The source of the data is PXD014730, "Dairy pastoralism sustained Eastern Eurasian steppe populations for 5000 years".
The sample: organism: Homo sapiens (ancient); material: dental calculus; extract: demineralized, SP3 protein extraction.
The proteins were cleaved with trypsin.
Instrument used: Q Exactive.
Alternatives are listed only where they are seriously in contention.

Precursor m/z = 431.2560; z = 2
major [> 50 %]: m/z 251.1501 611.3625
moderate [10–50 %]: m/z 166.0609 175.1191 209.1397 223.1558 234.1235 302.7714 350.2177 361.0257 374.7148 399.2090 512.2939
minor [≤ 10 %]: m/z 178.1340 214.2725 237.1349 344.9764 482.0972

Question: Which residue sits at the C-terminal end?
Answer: It is arginine (R).

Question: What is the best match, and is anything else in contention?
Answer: LHVLSHR, probability 99%

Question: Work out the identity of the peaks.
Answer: y5 611.3625, b2 251.1501, y4 512.2939, y6^2 374.7148, y1 175.1191, int(HV-CO) 209.1397, b3 350.2177, y3 399.2090, a2 223.1558, int(HV) 237.1349

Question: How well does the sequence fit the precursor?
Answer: That is an error of -0.7 ppm, since the calculated m/z is 431.2563.

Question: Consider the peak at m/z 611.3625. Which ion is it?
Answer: The signal at m/z 611.3625 is annotated y5: the last 5 residues (VLSHR), charge 1+.